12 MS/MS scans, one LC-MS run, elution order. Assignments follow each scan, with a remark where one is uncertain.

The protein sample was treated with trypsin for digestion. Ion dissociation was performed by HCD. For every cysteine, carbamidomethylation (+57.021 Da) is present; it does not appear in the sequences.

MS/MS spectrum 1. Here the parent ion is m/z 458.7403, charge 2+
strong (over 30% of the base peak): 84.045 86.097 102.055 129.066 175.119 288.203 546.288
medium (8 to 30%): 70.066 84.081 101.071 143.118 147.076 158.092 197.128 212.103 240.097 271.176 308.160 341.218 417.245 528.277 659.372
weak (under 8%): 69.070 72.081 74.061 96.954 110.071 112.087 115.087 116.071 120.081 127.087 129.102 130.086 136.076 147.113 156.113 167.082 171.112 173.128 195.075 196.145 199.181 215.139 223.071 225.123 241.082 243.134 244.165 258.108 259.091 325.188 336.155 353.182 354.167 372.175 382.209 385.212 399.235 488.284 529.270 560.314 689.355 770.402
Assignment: EQIEELR
Certainty: 0.90
Error: -0.1 ppm
Bonds covered: 5 of 6
Precursor neutral mass: 915.466 Da
Peak annotations:
- y1 +R, 175.119
- y2 +L, 288.203
- y3 +E, 417.245
- y4 +E, 546.288
- y5 +I, 659.372
- b2 +EQ, 258.108
- y1-NH3, 158.092
- y2-NH3, 271.176
- y3-H2O, 399.235
- y4-H2O, 528.277
- y6-NH3, 770.402
- y6-H2O++, 385.212
- b2-H2O, 240.097
- b2-NH3, 241.082
- b3-H2O, 353.182
- b3-NH3, 354.167
- a1, 102.055
- int(IE-CO), 215.139
- int(IE-H2O), 225.123
- int(IE), 243.134
- int(EE), 259.091
- int(IEE), 372.175
- E-H2O immonium, 84.045
- L/I immonium, 86.097
- Q immonium, 101.071
- R-NH3 immonium, 112.087

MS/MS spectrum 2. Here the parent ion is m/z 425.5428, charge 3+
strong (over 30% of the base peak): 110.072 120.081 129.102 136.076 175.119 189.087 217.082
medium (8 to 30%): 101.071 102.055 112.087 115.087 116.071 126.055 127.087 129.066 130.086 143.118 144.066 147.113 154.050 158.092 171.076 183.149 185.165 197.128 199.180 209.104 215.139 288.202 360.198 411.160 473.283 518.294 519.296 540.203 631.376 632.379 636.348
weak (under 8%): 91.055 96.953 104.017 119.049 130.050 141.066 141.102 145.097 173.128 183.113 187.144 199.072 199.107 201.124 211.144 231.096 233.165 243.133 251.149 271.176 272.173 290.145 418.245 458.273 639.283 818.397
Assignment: HASDEVYLGQR
Certainty: 0.99
Error: +1.1 ppm
Bonds covered: 7 of 10
Precursor neutral mass: 1273.607 Da
Peak annotations:
- y1 +R, 175.119
- y3 +GQ, 360.198
- y4 +L, 473.283
- y5 +Y, 636.348
- b2 +HA, 209.104
- b4 +SD, 411.160
- b5 +E, 540.203
- b6 +V, 639.283
- y1-NH3, 158.092
- Q immonium, 101.071
- E immonium, 102.055
- H immonium, 110.072
- R-NH3 immonium, 112.087
- Y immonium, 136.076

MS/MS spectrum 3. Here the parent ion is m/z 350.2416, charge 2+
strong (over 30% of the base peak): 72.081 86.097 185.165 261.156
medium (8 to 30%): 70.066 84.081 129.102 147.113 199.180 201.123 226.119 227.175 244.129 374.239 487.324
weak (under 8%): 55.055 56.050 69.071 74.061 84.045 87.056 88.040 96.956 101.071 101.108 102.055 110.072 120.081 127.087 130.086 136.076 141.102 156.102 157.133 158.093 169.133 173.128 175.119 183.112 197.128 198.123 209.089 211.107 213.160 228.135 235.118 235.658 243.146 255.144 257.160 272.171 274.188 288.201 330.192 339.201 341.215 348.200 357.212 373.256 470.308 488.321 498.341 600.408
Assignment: not identified
Precursor neutral mass: 698.469 Da

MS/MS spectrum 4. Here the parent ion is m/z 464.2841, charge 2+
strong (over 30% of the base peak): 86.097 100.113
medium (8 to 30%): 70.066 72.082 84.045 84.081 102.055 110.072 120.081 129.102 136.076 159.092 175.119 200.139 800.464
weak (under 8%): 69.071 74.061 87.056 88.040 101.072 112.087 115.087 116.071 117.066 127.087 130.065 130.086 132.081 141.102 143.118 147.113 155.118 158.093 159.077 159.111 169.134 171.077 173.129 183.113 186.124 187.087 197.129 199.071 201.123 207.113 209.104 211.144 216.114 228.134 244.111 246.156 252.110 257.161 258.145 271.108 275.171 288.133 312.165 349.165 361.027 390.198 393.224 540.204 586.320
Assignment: none found
Precursor neutral mass: 926.554 Da

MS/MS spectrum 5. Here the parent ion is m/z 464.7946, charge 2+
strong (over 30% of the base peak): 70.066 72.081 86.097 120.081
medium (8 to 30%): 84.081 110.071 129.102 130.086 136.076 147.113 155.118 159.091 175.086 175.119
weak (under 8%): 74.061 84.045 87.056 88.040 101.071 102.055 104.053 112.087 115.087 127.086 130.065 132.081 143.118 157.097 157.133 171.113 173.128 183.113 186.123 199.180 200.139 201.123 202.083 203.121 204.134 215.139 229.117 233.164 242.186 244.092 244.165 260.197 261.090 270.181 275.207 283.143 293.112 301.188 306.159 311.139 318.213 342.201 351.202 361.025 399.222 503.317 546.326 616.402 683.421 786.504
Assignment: AAGILDKLK
Certainty: 0.55
Could also be: AALGIKDLK [0.20]
The fragments do not clearly separate these candidates.
Precursor neutral mass: 927.575 Da
Peak annotations, taking the likeliest candidate:
- y1 +K, 147.113
- y2 +L, 260.197
- y4 +DK, 503.317
- y5 +L, 616.402
- y7 +GI, 786.504
- y1-H2O, 129.102
- y1-NH3, 130.086
- y2-H2O, 242.186
- a2, 115.087
- int(ILD), 342.201
- int(GILD), 399.222
- K-NH3 immonium, 84.081
- L/I immonium, 86.097
- D immonium, 88.040

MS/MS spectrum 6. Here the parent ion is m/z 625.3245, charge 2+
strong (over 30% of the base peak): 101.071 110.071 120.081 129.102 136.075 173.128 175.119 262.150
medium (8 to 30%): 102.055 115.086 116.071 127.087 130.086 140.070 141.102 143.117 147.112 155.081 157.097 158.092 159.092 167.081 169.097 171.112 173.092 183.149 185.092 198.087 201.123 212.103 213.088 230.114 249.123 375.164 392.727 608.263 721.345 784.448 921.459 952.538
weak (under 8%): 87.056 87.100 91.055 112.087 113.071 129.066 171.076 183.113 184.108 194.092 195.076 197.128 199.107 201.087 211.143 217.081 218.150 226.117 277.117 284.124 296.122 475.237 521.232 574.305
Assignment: SLQSLLSGSDSR
Certainty: 0.90
Error: +2.8 ppm
Bonds covered: 7 of 11
Precursor neutral mass: 1248.634 Da
Peak annotations:
- y1 +R, 175.119
- y2 +S, 262.150
- y5 +GSD, 521.232
- y6 +S, 608.263
- y7 +L, 721.345
- y9 +SL, 921.459
- b2 +SL, 201.123
- y1-NH3, 158.092
- y6-NH3++, 296.122
- b2-H2O, 183.113
- a2, 173.128
- Q immonium, 101.071
- R-NH3 immonium, 112.087

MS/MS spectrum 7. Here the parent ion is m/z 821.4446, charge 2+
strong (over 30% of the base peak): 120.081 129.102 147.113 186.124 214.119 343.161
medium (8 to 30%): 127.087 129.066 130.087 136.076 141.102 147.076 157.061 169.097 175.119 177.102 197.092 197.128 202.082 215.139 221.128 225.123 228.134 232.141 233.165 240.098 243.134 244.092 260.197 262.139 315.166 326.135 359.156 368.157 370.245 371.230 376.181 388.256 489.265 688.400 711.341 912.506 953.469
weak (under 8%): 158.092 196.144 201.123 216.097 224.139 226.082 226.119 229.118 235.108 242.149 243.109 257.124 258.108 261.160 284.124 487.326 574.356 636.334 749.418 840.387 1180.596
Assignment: NVELEQQLNSVQLK
Certainty: 0.99
Error: +0.8 ppm
Bonds covered: 8 of 13
Precursor neutral mass: 1640.875 Da
Peak annotations:
- y1 +K, 147.113
- y2 +L, 260.197
- y3 +Q, 388.256
- y4 +V, 487.326
- y5 +S, 574.356
- y6 +N, 688.400
- b2 +NV, 214.119
- b3 +E, 343.161
- y1-H2O, 129.102
- y1-NH3, 130.087
- y3-H2O, 370.245
- y3-NH3, 371.230
- b2-NH3, 197.092
- b3-NH3, 326.135
- a2, 186.124
- a3, 315.166

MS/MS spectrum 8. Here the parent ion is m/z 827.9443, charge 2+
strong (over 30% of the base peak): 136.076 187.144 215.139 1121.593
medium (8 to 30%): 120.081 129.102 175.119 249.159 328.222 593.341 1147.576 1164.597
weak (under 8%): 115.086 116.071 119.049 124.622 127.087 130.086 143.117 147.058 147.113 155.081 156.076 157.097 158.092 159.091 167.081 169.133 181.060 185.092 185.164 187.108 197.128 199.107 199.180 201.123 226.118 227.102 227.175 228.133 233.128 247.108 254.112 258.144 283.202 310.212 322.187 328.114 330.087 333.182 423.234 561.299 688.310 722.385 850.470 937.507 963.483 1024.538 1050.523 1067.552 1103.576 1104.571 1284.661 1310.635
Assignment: no peptide assigned
Precursor neutral mass: 1653.874 Da

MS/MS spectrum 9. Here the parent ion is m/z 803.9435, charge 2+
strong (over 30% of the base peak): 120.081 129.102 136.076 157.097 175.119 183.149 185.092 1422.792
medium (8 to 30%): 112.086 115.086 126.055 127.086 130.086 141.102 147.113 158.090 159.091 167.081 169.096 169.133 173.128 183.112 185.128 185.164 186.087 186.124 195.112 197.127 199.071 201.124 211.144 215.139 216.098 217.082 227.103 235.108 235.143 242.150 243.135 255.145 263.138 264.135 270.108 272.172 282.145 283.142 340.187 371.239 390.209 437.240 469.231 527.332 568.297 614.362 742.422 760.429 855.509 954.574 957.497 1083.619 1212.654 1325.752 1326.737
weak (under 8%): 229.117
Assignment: SPPIEEVIQSGVVPR
Certainty: 0.98
Error: -0.1 ppm
Bonds covered: 13 of 14
Precursor neutral mass: 1605.872 Da
Peak annotations:
- y1 +R, 175.119
- y2 +P, 272.172
- y3 +V, 371.239
- y5 +GV, 527.332
- y6 +S, 614.362
- y7 +Q, 742.422
- y8 +I, 855.509
- y9 +V, 954.574
- y10 +E, 1083.619
- y11 +E, 1212.654
- y12 +I, 1325.752
- y13 +P, 1422.792
- y14++ +P, 760.429
- b2 +SP, 185.092
- b3 +P, 282.145
- y1-NH3, 158.090
- y2-NH3, 255.145
- b2-H2O, 167.081
- b3-H2O, 264.135
- a2, 157.097
- int(VP-CO), 169.133
- int(PI-CO), 183.149
- int(PP), 195.112
- int(VP), 197.127
- int(EV-CO), 201.124
- int(PI), 211.144
- int(IE-CO), 215.139
- int(QS), 216.098
- int(EV), 229.117
- int(IQ), 242.150
- int(IE), 243.135
- int(PIE), 340.187
- int(PPIE), 437.240
- int(PIEE), 469.231
- int(PIEEV), 568.297
- R-NH3 immonium, 112.086

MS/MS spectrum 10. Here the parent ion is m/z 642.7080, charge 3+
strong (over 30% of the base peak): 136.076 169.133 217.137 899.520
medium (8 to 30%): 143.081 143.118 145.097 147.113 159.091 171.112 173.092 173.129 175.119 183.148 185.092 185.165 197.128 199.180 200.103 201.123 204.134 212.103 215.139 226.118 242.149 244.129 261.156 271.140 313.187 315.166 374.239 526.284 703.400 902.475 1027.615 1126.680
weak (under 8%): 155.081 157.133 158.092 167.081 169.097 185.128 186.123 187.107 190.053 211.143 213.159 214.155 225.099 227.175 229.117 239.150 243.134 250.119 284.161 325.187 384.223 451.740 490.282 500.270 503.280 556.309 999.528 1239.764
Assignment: IMTAAAQLVKPVSLELGGK
Certainty: 0.95
Error: +0.1 ppm
Bonds covered: 8 of 18
Precursor neutral mass: 1925.102 Da
Peak annotations:
- y1 +K, 147.113
- y2 +G, 204.134
- y3 +G, 261.156
- y4 +L, 374.239
- y5 +E, 503.280
- y7 +SL, 703.400
- y11, 1126.680
- y12 +L, 1239.764
- y2-H2O, 186.123
- y2-NH3, 187.107
- y3-NH3, 244.129
- a2, 217.137
- int(AAQ), 271.140
- int(PVS), 284.161
- int(AQL), 313.187
- int(TAAA), 315.166
- int(AAQL), 384.223
- int(PVSLE), 526.284

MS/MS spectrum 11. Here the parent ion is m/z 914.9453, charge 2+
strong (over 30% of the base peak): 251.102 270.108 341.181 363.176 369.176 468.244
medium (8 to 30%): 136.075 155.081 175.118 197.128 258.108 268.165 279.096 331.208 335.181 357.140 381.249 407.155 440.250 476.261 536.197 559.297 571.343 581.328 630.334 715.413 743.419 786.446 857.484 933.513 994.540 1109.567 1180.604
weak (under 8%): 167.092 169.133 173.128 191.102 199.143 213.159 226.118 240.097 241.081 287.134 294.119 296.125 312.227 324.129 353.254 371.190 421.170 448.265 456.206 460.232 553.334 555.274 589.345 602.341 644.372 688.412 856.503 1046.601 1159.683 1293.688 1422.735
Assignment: DYQEIADHAAAALEGVR
Certainty: 0.99
Error: +0.5 ppm
Bonds covered: 12 of 16
Precursor neutral mass: 1827.876 Da
Peak annotations:
- y1 +R, 175.118
- y3 +GV, 331.208
- y6 +ALE, 644.372
- y7 +A, 715.413
- y8 +A, 786.446
- y9 +A, 857.484
- y10 +H, 994.540
- y11 +D, 1109.567
- y12 +A, 1180.604
- y13 +I, 1293.688
- y14 +E, 1422.735
- b2 +DY, 279.096
- b3 +Q, 407.155
- b4 +E, 536.197
- a2, 251.102
- int(ADH), 324.129
- int(QEI), 371.190
- int(YQE), 421.170
- Y immonium, 136.075

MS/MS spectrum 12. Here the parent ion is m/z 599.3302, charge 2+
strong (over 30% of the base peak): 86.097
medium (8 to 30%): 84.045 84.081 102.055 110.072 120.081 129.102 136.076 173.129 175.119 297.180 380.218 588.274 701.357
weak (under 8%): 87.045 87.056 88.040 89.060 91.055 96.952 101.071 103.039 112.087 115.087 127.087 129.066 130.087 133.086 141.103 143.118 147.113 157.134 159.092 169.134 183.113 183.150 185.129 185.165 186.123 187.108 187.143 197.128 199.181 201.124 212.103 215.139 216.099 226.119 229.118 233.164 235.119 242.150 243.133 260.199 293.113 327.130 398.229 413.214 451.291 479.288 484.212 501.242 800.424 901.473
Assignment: no reliable match
Precursor neutral mass: 1196.646 Da